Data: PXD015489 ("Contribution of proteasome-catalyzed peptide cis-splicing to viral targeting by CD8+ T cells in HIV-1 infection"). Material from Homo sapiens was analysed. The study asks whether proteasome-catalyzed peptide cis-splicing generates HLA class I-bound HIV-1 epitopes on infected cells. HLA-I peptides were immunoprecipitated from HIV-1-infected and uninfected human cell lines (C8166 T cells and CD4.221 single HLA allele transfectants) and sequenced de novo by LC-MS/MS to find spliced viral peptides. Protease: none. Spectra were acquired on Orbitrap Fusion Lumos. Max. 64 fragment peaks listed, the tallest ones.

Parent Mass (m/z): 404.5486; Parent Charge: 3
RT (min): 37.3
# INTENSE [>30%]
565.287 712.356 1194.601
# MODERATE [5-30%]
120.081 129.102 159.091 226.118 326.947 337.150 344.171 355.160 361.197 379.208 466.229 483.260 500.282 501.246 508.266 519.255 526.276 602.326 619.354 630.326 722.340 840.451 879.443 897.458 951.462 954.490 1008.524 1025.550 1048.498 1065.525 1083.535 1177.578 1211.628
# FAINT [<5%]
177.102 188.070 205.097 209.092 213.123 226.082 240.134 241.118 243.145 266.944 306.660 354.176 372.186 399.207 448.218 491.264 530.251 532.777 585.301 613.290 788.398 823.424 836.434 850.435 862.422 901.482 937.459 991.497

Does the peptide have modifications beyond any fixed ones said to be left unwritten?
No, there is none to report.

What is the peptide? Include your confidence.
  KENKFGFRW (prob. 0.99)

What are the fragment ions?
m/z 120.081: immonium F
m/z 159.091: immonium W
m/z 205.097: y1
m/z 240.134: b2-H2O
m/z 241.118: b2-NH3
m/z 243.145: NK internal
m/z 344.171: y2-NH3
m/z 354.176: b3-H2O
m/z 355.160: b3-NH3
m/z 361.197: y2
m/z 372.186: b3
m/z 483.260: b4-NH3
m/z 500.282: b4
m/z 508.266: y3
m/z 519.255: ENKF internal
m/z 565.287: y4
m/z 630.326: b5-NH3
m/z 712.356: y5
m/z 823.424: y6-NH3
m/z 840.451: y6
m/z 937.459: y7-NH3
m/z 954.490: y7
m/z 1065.525: y8-H2O
m/z 1083.535: y8
m/z 1211.628: precursor